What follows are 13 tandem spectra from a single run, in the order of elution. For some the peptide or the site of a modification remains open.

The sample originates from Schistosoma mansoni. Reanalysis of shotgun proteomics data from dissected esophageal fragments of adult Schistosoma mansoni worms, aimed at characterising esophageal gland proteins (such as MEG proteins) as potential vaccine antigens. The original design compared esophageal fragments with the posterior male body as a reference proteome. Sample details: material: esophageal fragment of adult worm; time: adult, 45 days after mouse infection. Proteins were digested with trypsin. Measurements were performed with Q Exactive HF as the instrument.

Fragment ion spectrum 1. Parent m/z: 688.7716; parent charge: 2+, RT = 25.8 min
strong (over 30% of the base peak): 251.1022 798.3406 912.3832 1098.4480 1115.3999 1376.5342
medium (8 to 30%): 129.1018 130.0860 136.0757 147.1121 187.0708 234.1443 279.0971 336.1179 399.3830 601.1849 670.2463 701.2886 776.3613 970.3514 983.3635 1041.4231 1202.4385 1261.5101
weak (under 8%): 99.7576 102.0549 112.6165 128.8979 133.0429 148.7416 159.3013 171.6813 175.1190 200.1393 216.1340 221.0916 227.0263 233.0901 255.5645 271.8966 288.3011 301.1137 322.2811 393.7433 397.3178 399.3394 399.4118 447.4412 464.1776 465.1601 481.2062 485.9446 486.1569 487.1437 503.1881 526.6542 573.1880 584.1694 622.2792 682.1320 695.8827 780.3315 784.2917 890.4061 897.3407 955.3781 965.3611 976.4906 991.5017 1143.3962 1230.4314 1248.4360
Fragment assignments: y1+ (147.1121) | y2+ (234.1443) | y4+ (481.2062) | y7+ (776.3613) | y8+ (890.4061) | y9+ (1041.4231) | y10+ (1098.4480) | y11+ (1261.5101) | b2+ (279.0971) | b3+ (336.1179) | b4+ (487.1437) | b5+ (601.1849) | b9+ (983.3635) | b10+ (1143.3962) | b11+ (1230.4314) | y1-H2O+ (129.1018) | y1-NH3+ (130.0860) | y2-H2O+ (216.1340) | y4-NH3+ (464.1776) | b9-H2O+ (965.3611) | a2+ (251.1022) | a5+ (573.1880) | a9+ (955.3781) | a10+ (1115.3999) | a11+ (1202.4385) | precursor+ (1376.5342) | int(YG) (221.0916) | int(YGE(na)N) (486.1569) | imm C(cam) (133.0429) | imm Y (136.0757)
Proposed peptide: DYGENPPTSC(cam)SK and a sodium ion in place of a proton (+21.982 Da), position not fixed by the fragments
Match probability: 90%
Next best: none
Observed mass: 1375.529 Da

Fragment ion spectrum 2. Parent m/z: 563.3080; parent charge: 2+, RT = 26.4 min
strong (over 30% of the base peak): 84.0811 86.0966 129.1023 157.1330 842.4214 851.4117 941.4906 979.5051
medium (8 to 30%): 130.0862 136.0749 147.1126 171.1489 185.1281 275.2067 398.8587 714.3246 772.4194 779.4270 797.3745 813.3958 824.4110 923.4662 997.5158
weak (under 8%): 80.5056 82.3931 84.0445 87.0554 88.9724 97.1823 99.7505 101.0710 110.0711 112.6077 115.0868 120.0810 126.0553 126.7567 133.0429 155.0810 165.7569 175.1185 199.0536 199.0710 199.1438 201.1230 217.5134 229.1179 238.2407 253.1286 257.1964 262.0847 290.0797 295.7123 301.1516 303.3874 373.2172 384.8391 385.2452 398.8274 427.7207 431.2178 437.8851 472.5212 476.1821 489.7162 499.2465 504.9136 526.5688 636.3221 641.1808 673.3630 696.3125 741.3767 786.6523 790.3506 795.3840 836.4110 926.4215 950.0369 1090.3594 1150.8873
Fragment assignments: y1+ (147.1126) | y2+ (275.2067) | y4+ (499.2465) | y6+ (741.3767) | y7+ (842.4214) | y8+ (941.4906) | b2+ (185.1281) | b4+ (385.2452) | b8+ (851.4117) | b9+ (979.5051) | y1-H2O+ (129.1023) | y1-NH3+ (130.0862) | y2-H2O+ (257.1964) | y7-H2O+ (824.4110) | a2+ (157.1330) | int(VT) (201.1230) | imm E-H2O (84.0445) | imm K-NH3 (84.0811) | imm L/I (86.0966)
Proposed peptide: AIVTIESDKK with a sodium ion in place of a proton (+21.982 Da); the site is not settled
Match probability: 90%
Next best: none
Observed mass: 1124.601 Da

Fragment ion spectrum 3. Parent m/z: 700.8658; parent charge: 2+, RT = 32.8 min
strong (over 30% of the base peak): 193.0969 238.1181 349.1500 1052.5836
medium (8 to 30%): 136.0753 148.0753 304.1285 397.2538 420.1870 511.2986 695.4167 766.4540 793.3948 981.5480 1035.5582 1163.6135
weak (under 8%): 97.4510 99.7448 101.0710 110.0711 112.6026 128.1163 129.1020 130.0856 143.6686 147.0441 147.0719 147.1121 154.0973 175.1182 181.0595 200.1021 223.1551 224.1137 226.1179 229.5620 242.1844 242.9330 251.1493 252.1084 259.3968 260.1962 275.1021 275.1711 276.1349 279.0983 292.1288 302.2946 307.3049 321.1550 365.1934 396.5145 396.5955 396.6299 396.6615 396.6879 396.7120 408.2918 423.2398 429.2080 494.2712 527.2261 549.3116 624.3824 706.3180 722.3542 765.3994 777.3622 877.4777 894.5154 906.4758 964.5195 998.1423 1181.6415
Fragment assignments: y1+ (147.1121) | y2+ (260.1962) | y3+ (397.2538) | y4+ (511.2986) | y5+ (624.3824) | y6+ (695.4167) | y7+ (766.4540) | y8+ (894.5154) | y9+ (981.5480) | y10+ (1052.5836) | b2+ (349.1500) | b3+ (420.1870) | b6+ (706.3180) | y1-H2O+ (129.1020) | y1-NH3+ (130.0856) | y2-H2O+ (242.1844) | y4-NH3+ (494.2712) | y9-NH3+ (964.5195) | y10-NH3+ (1035.5582) | y11-NH3+ (1163.6135) | a1+ (193.0969) | a2+ (321.1550) | int(QA) (200.1021) | int(HL-CO) (223.1551) | int(NH-CO) (224.1137) | int(HL) (251.1493) | int(NH) (252.1084) | int(LNH) (365.1934) | imm Q (101.0710) | imm H (110.0711) | imm Y (136.0753)
Proposed peptide: (cam)-YQASQAALNHLK
Match probability: 75%
Next best: none
Observed mass: 1399.717 Da

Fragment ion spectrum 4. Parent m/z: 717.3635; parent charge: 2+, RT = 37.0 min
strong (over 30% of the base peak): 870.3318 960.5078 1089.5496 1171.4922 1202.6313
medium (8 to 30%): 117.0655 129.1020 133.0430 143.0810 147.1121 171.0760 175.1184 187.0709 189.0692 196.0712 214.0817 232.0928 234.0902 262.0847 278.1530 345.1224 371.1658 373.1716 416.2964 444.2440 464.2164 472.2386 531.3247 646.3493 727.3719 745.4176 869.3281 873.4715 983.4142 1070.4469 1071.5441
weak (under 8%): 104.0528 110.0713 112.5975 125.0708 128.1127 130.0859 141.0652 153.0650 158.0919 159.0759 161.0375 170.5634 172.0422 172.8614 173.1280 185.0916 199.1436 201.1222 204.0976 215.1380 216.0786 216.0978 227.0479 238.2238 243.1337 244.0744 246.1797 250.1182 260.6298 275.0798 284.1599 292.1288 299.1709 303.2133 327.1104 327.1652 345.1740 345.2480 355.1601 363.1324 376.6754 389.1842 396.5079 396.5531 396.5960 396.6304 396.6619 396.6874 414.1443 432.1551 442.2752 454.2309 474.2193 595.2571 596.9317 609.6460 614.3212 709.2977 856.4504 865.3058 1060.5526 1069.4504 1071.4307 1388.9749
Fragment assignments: y1+ (175.1184) | y2+ (303.2133) | y3+ (416.2964) | y4+ (531.3247) | y5+ (646.3493) | y6+ (745.4176) | y7+ (873.4715) | y8+ (960.5078) | y9+ (1089.5496) | y10+ (1202.6313) | b2+ (232.0928) | b3+ (345.1740) | b4+ (474.2193) | y1-NH3+ (158.0919) | y7-NH3+ (856.4504) | y8-NH3++ (472.2386) | y9-H2O+ (1071.5441) | b2-H2O+ (214.0817) | b3-H2O+ (327.1652) | a1+ (117.0655) | a2+ (204.0976) | int(SL-CO) (173.1280) | int(SL) (201.1222) | int(LE-CO) (215.1380) | int(SQ) (216.0978) | int(LE) (243.1337)
Proposed peptide: (cam)-SSLESQVDDLKR
Match probability: 70%
Next best: none
Observed mass: 1432.712 Da

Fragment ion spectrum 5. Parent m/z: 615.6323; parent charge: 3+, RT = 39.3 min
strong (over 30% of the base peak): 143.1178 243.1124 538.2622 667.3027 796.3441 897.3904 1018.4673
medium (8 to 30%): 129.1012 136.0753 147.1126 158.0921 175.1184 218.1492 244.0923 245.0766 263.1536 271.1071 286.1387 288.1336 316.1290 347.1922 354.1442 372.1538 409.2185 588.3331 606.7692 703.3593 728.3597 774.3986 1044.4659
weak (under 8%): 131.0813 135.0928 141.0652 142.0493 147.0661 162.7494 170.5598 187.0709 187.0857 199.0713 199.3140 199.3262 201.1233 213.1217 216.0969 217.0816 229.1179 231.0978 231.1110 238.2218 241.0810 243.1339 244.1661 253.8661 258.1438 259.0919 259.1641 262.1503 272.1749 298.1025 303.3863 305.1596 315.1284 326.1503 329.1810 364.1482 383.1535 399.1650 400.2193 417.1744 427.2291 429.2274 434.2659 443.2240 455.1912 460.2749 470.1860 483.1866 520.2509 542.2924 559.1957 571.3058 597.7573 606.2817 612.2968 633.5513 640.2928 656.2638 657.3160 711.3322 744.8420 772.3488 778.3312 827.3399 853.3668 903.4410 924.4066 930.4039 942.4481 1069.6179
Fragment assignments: y1+ (147.1126) | y2+ (218.1492) | y3+ (347.1922) | y4+ (460.2749) | y5+ (588.3331) | y6+ (703.3593) | y7+ (774.3986) | y8+ (903.4410) | y9+ (1018.4673) | b2+ (286.1387) | b5+ (657.3160) | b6+ (728.3597) | b8+ (942.4481) | y1-H2O+ (129.1012) | y2-NH3+ (201.1233) | y3-H2O+ (329.1810) | y5-NH3+ (571.3058) | y8-H2O++ (443.2240) | b5-NH3+ (640.2928) | b6-NH3+ (711.3322) | a1+ (143.1178) | a2+ (258.1438) | int(ENA) (315.1284)
Proposed peptide: (cam)-LDKENAVDEADQLEAK
Match probability: 70%
Next best: none
Observed mass: 1843.875 Da

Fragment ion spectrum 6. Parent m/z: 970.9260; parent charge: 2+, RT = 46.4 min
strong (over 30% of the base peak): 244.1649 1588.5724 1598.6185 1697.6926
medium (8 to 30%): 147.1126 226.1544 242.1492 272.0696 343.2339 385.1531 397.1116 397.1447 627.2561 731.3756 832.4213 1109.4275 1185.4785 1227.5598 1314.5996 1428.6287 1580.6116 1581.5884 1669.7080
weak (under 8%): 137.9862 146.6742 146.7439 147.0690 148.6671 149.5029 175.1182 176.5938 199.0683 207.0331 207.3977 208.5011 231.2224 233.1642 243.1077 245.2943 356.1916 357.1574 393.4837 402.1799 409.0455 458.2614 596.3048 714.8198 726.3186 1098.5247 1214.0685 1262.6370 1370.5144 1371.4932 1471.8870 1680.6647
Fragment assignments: y1+ (147.1126) | y2+ (244.1649) | y3+ (343.2339) | y4+ (458.2614) | y6+ (731.3756) | y7+ (832.4213) | y9+ (1098.5247) | y10+ (1227.5598) | y11+ (1314.5996) | y12+ (1428.6287) | y12++ (714.8198) | b2+ (272.0696) | b3+ (385.1531) | b5+ (627.2561) | b9+ (1109.4275) | b11+ (1370.5144) | b13+ (1598.6185) | b14+ (1697.6926) | y2-H2O+ (226.1544) | b13-H2O+ (1580.6116) | b13-NH3+ (1581.5884) | b14-NH3+ (1680.6647) | a3+ (357.1574) | int(LQ) (242.1492) | int(QN) (243.1077) | int(LQN) (356.1916)
Proposed peptide: C(cam)Q(-nh3)LQNSEEHTC(cam)LDVPK
Match probability: 60%
Next best: C(cam)QLQ(-nh3)NSEEHTC(cam)LDVPK, probability 15%
Observed mass: 1939.837 Da

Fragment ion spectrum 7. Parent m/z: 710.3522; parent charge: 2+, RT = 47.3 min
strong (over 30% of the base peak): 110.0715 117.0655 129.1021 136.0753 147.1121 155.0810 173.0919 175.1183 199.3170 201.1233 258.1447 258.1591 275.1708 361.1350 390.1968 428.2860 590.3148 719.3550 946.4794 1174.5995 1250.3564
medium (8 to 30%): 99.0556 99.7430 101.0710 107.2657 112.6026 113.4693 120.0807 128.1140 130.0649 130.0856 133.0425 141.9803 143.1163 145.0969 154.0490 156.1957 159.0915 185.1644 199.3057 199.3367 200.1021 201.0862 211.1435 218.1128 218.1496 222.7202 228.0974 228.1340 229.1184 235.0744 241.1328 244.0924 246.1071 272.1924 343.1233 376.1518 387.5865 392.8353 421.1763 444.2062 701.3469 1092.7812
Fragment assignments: y1+ (147.1121) | y2+ (275.1708) | y3+ (390.1968) | y5+ (590.3148) | y6+ (719.3550) | y8+ (946.4794) | y10+ (1174.5995) | b2+ (246.1071) | b3+ (361.1350) | b6+ (701.3469) | y1-H2O+ (129.1021) | y1-NH3+ (130.0856) | y2-NH3+ (258.1447) | b2-H2O+ (228.0974) | b3-H2O+ (343.1233) | a1+ (117.0655) | a2+ (218.1128) | int(TDLN) (444.2062) | imm Q (101.0710)
Proposed peptide: (cam)-STDLNLESIDQK
Match probability: 70%
Next best: none
Observed mass: 1418.690 Da

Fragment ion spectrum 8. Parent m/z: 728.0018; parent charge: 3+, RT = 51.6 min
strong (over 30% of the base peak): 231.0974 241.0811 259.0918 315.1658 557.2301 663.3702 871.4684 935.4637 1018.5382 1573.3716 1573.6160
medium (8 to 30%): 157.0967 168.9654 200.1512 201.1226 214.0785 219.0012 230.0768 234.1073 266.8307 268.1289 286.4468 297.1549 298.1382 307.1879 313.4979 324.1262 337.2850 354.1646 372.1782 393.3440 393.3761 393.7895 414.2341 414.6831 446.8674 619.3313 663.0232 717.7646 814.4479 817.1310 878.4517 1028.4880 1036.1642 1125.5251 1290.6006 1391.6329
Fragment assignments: y2+ (234.1073) | y5+ (557.2301) | y9+ (1028.4880) | y11+ (1290.6006) | y12+ (1391.6329) | b2+ (157.0967) | y10-H2O+ (1125.5251)
Proposed peptide: VGN(deam)GLGEYTFDKETLHGESQ
Match probability: 85%
Next best: none
Molecular formula: C94H140N24O36 | Calculated mass: 2180.9862 Da | Observed mass: 2180.984 Da | Residues the ladder does not order: V1-G2, N3-Y8, F10-D11, K12-L15, H16-E18, S19-Q20

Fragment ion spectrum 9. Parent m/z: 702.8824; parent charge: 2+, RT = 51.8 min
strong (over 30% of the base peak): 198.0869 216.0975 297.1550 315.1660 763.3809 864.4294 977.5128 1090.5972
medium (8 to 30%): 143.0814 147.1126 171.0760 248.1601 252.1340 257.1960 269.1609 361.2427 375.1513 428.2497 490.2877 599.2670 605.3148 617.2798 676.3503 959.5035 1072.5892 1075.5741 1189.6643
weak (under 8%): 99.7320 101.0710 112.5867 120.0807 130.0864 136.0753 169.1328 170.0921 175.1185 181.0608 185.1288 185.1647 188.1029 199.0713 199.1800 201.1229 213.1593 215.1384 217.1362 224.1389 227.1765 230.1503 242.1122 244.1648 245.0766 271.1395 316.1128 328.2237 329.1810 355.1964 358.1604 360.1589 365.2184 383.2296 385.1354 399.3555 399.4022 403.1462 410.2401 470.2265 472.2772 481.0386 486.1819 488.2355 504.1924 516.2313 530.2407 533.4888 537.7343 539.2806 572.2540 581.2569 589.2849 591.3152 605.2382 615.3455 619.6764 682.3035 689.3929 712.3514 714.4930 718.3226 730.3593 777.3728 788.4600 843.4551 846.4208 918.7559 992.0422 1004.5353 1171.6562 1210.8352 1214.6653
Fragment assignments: y1+ (147.1126) | y2+ (248.1601) | y3+ (361.2427) | y4+ (490.2877) | y5+ (605.3148) | y6+ (676.3503) | y7+ (763.3809) | y8+ (864.4294) | y9+ (977.5128) | y10+ (1090.5972) | y11+ (1189.6643) | b2+ (216.0975) | b3+ (315.1660) | b4+ (428.2497) | y1-NH3+ (130.0864) | y2-H2O+ (230.1503) | y4-H2O+ (472.2772) | y8-H2O+ (846.4208) | y9-H2O+ (959.5035) | y10-H2O+ (1072.5892) | y11-H2O+ (1171.6562) | b2-H2O+ (198.0869) | b3-H2O+ (297.1550) | b4-H2O+ (410.2401) | a2+ (188.1029) | int(VL-CO) (185.1647) | int(LL-CO) (199.1800) | int(TV) (201.1229) | int(VL) (213.1593) | int(LT) (215.1384) | int(LL) (227.1765) | int(DE) (245.0766) | int(ADE) (316.1128) | int(LLT) (328.2237) | int(DEL) (358.1604) | int(TSAD) (375.1513) | int(SADE) (403.1462)
Proposed peptide: (cam)-GTVLLTSADELTK
Match probability: 70%
Next best: none
Observed mass: 1403.750 Da

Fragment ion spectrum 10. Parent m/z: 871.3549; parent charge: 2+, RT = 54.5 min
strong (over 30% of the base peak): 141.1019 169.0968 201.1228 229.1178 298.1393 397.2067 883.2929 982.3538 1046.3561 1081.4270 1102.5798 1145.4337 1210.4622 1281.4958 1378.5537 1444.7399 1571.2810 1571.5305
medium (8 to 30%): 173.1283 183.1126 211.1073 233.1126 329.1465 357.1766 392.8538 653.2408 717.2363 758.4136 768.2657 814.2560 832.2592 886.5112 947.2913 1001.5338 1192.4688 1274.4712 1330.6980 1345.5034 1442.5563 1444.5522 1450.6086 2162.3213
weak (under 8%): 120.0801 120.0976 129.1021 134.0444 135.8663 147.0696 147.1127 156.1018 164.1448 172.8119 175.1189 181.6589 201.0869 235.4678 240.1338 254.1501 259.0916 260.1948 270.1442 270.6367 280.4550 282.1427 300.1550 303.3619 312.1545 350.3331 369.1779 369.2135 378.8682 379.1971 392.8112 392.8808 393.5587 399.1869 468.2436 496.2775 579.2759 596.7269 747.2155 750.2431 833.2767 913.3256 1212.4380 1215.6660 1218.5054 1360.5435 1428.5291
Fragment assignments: y1+ (134.0444) | y2+ (233.1126) | y6+ (717.2363) | y7+ (832.2592) | y8+ (947.2913) | y9+ (1046.3561) | y10+ (1145.4337) | y11+ (1274.4712) | y12+ (1345.5034) | y13+ (1442.5563) | b2+ (229.1178) | b3+ (300.1550) | b4+ (397.2067) | b5+ (468.2436) | y6-CH4SO+ (653.2408) | y7-CH4SO+ (768.2657) | y7-H2O+ (814.2560) | y8-CH4SO+ (883.2929) | y9-CH4SO+ (982.3538) | y10-CH4SO+ (1081.4270) | y11-CH4SO+ (1210.4622) | y13-CH4SO+ (1378.5537) | b2-H2O+ (211.1073) | b3-H2O+ (282.1427) | b4-H2O+ (379.1971) | b6-H2O+ (579.2759) | a2+ (201.1228) | a4+ (369.2135) | int(APA) (240.1338) | int(PAE) (298.1393) | int(APAE) (369.1779) | int(PAEVV) (496.2775)
Proposed peptide: EVAPAEVVDDGM(ox)EEVD, carrying a sodium ion in place of a proton (+21.982 Da) at an undetermined site
Match probability: 90%
Next best: none
Observed mass: 1740.695 Da

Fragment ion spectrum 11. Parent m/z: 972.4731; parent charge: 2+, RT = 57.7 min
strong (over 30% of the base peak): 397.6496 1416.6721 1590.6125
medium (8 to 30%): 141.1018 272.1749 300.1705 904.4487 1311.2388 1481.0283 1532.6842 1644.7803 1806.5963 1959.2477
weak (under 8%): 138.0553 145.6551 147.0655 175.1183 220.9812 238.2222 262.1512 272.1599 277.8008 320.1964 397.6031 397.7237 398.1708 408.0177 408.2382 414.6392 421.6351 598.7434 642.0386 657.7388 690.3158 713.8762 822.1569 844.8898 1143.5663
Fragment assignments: y1+ (175.1183) | y2+ (262.1512) | y6+ (690.3158) | y8+ (904.4487) | y13+ (1416.6721) | y15+ (1644.7803) | b2+ (300.1705) | a2+ (272.1749)
Proposed peptide: IWLDPNETATIQN(deam)ANSR
Match probability: 45%
Next best: IWLDPNETATIQNAN(deam)SR, probability 30%; IWLDPNETATIQ(deam)NANSR, probability 15%
Observed mass: 1942.932 Da

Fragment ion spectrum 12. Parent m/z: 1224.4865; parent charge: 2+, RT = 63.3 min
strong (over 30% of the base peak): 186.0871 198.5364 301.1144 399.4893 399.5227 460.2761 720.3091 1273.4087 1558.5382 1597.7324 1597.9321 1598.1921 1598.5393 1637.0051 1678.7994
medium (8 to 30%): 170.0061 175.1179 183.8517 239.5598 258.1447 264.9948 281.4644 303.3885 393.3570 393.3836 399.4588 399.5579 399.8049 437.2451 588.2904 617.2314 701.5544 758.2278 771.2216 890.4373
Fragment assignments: y4+ (460.2761) | y8+ (890.4373) | y11++ (588.2904) | b2+ (186.0871) | b3+ (301.1144) | b7+ (771.2216) | b11+ (1273.4087) | b14+ (1558.5382) | y2-H2O+ (258.1447)
Proposed peptide: NADMSDDMQQDAVDC(cam)AAQALEK, carrying a sodium ion in place of a proton (+21.982 Da) at an undetermined site
Match probability: 40%
Next best: none
Observed mass: 2446.958 Da

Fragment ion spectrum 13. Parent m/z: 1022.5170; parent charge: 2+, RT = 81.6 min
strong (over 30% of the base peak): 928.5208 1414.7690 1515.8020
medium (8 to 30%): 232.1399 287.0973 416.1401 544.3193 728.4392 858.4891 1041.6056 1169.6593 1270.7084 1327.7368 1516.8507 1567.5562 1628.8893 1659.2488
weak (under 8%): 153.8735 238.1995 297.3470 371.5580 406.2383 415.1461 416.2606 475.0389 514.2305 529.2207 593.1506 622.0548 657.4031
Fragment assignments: y2+ (232.1399) | y4+ (416.2606) | y5+ (544.3193) | y6+ (657.4031) | y7+ (728.4392) | y9+ (928.5208) | y10+ (1041.6056) | y11+ (1169.6593) | y12+ (1270.7084) | y13+ (1327.7368) | y14+ (1414.7690) | y15+ (1515.8020) | y16+ (1628.8893) | b3+ (287.0973) | b4+ (416.1401) | b5+ (529.2207)
Proposed peptide: N(deam)GNELTSGTQLAEALQAIGR
Match probability: 80%
Next best: NGN(deam)ELTSGTQLAEALQAIGR, probability 15%
Observed mass: 2043.019 Da